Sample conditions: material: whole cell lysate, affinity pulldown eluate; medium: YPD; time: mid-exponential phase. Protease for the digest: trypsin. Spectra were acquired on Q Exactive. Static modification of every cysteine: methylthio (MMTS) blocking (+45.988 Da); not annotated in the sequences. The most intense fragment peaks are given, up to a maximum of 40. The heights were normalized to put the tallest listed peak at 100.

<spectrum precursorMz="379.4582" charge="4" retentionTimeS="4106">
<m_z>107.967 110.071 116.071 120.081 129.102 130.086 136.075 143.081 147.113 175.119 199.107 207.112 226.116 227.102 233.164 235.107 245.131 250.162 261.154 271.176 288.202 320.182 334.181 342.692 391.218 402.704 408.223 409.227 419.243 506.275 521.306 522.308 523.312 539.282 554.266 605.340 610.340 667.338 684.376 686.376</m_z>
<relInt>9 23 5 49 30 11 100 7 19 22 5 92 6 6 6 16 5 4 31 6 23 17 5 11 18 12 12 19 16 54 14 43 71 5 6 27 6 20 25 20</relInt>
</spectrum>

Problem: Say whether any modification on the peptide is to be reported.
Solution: No, none.

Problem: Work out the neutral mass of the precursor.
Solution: 1513.804 Da, the result of (m/z minus 1.00728) times 4.

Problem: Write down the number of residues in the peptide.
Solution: 13 residues long.

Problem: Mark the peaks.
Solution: 175.119 -> y1, 245.131 -> y4-NH3++, 271.176 -> y2-NH3, 288.202 -> y2, 334.181 -> b6-NH3++, 342.692 -> b6++, 391.218 -> b7++, 419.243 -> y3, 506.275 -> y4, 605.340 -> y5, 684.376 -> b6

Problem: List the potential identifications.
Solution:
1. RKGDINPEVSMIR [99%]

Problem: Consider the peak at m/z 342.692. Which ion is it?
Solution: m/z 342.692 is due to b6++, that is, the first 6 residues (RKGDIN), charge 2+.

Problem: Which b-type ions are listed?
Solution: b6 and b7.